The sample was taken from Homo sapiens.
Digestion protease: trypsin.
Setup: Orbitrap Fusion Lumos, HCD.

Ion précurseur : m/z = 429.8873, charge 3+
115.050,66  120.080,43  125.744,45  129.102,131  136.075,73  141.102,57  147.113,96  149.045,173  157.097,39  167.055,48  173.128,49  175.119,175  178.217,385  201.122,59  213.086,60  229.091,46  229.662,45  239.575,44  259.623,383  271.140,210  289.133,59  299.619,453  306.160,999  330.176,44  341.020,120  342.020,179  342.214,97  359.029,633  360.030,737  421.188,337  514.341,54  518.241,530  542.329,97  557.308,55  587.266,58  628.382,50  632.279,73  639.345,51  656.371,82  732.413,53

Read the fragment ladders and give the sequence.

Since the precursor at m/z 429.8873 has charge 3+, its neutral mass is 1286.640 Da.

Reading the y ions from the C-terminus, with water plus a proton (19.018) as the start:
y1 175.119: +156.101 = R
y2 306.160: +131.041 = M
y3 421.188: +115.028 = D
y4 518.241: +97.053 = P
y5 632.279: +114.038 = N
Spacing between the final y ion and MH+: 655.37 = an unassigned stretch

The b-ion series, read from the N-terminus, with a start of 1.007 (one proton):
b 342.214: +341.207 = an unassigned stretch
b 542.329: +200.115 = a gap consistent with L/I + S, or T + V
b 656.371: +114.042 = N

Partial sequence: {341.207}{200.115}NNPDMR.

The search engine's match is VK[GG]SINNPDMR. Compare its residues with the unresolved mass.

The gap of 341.207 is VK[GG], calculated 341.206.
The gap of 200.115 is SI, calculated 200.116.
Total: 1286.640 Da calculated, 1286.640 Da from the precursor.

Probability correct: 99%
Interpreted peaks: 173.128 is int(SI-CO), 175.119 is y1+, 201.122 is int(SI), 213.086 is int(PD), 259.623 is y4++, 289.133 is y2-NH3+, 306.160 is y2+, 330.176 is int(K[GG]S), 342.214 is b2+, 421.188 is y3+, 518.241 is y4+, 542.329 is b4+, 557.308 is int(K[GG]SIN), 628.382 is a5+, 632.279 is y5+, 639.345 is b5-NH3+, 656.371 is b5+